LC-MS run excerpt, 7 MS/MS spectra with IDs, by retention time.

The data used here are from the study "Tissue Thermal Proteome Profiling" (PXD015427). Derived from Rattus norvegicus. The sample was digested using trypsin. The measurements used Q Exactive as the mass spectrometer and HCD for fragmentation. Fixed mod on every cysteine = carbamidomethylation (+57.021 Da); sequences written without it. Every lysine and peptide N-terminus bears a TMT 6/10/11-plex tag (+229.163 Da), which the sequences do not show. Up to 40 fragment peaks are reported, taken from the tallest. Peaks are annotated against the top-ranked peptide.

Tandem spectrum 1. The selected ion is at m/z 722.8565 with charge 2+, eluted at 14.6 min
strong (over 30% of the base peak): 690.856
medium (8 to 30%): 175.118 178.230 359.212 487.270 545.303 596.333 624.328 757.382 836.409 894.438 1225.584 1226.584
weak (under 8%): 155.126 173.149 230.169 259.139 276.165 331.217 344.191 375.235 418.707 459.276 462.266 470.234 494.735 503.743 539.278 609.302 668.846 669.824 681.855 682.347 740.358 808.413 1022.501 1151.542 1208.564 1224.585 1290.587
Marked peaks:
ion	m/z
precursor-CH4SO++	690.856
y5-CH4SO	545.303
b3	624.328
y7-CH4SO	757.382
b2	487.270
a3	596.333
b1	359.212
b5	836.409
y8-CH4SO	894.438
y1	175.118
whole tag	230.169
y2-NH3	259.139
a1	331.217
a5	808.413
y9-CH4SO	1022.501
b5++	418.707
b8-H2O	1151.542
y4	462.266
a2	459.276
y5	609.302
y2	276.165
y3	375.235
Peptide: EQHPDM(+15.99)SVTR (confidence 0.99)

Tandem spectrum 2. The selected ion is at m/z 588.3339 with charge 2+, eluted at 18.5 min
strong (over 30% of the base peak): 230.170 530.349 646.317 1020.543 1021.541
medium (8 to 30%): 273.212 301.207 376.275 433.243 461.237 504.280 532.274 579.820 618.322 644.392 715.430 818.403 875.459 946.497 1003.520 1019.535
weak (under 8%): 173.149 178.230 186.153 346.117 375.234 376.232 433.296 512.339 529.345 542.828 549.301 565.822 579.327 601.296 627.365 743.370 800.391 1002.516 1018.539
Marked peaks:
ion	m/z
y3	530.349
b4	646.317
whole tag	230.170
b2	461.237
b3	532.274
b1	301.207
y4	644.392
y6	875.459
precursor-NH3++	579.820
y1	376.275
a4	618.322
a1	273.212
a3	504.280
y5	715.430
a2	433.243
y2	433.296
b6	800.391
y4-NH3	627.365
b5	743.370
precursor-H2O++	579.327
y3-H2O	512.339
internal CAN	346.117
Peptide: ACANPGK (confidence 0.99)

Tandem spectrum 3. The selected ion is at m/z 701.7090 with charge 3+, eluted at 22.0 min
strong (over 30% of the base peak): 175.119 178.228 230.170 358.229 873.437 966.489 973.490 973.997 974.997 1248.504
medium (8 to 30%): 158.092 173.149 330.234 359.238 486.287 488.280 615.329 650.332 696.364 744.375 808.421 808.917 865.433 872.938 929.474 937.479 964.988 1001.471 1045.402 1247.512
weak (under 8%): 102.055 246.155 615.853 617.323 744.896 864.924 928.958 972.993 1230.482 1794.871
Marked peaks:
ion	m/z
whole tag	230.170
y1	175.119
y12++	873.437
b1	358.229
b10++	872.938
a1	330.234
b12++	964.988
b3	615.329
b4	744.375
b2	486.287
b6	1001.471
b11++	929.474
y1-NH3	158.092
b9++ 13C	808.917
b9++	808.421
y4	488.280
y3	359.238
y2	246.155
y8++	615.853
y5	617.323
y10++	744.896
Imm-E	102.055
y12-NH3++	864.924
Peptide: QQEEEQQKEELAR (confidence 0.99)

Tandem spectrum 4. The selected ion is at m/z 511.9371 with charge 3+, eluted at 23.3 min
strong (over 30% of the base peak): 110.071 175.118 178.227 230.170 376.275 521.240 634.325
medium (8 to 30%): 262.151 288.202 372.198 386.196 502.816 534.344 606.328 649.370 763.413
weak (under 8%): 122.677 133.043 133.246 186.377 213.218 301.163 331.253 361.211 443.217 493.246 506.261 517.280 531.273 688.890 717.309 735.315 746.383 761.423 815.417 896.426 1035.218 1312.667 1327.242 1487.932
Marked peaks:
ion	m/z
Imm-H	110.071
b2	521.240
b3	634.325
whole tag	230.170
y1	376.275
a3	606.328
y3	534.344
y5	763.413
y4	649.370
b4++	386.196
b1	361.211
a2	493.246
y5-NH3	746.383
b5++	443.217
Imm-C(cam)	133.043
precursor-NH3+++	506.261
Peptide: MCIHNDGTK (confidence 0.99)

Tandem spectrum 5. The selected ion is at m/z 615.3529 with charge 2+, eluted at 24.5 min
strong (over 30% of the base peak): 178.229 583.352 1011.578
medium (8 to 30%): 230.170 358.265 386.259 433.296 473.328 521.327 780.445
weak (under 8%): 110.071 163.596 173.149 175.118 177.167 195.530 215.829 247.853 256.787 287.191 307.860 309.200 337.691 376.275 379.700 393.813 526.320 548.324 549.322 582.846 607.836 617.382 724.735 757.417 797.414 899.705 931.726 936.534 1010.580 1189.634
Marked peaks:
ion	m/z
precursor-CH4SO++	583.352
whole tag	230.170
y2	433.296
a3	521.327
b2	386.259
y5-CH4SO	780.445
a2	358.265
y1	376.275
b3	549.322
b1	287.191
y4-CH4SO	617.382
Peptide: GVYM(+15.99)TGK (confidence 0.98)

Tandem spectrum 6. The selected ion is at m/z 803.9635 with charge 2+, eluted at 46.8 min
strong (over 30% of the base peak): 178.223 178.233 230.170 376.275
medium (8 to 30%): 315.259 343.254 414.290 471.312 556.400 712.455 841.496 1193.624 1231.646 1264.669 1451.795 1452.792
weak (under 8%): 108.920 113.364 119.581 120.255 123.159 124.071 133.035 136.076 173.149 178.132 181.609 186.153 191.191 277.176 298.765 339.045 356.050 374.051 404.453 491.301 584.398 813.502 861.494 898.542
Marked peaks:
ion	m/z
whole tag	230.170
y1	376.275
b1	343.254
b3	471.312
y9	1264.669
b2	414.290
b5	712.455
b6	841.496
b9	1231.646
a1	315.259
y8	1193.624
a4	556.400
y2	491.301
b4	584.398
a6	813.502
Peptide: LAGIQEFQDK (confidence 0.99)

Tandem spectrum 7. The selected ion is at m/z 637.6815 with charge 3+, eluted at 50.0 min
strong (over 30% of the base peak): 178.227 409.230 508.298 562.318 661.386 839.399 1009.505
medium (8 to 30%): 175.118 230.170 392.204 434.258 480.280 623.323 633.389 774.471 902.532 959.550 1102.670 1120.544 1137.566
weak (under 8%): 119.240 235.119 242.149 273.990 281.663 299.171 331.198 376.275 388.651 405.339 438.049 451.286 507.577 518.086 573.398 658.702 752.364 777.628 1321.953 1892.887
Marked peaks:
ion	m/z
b4	661.386
b3	562.318
y7	839.399
y4	508.298
y3	409.230
y9	1009.505
b5	774.471
whole tag	230.170
b7	959.550
y3-NH3	392.204
a4	633.389
y10-NH3	1120.544
y10	1137.566
b2	434.258
y5	623.323
b6	902.532
y1	175.118
internal LQ	242.149
y6	752.364
internal PH	235.119
internal LQG	299.171
Peptide: GFQVLQGISEDVPHR (confidence 0.99)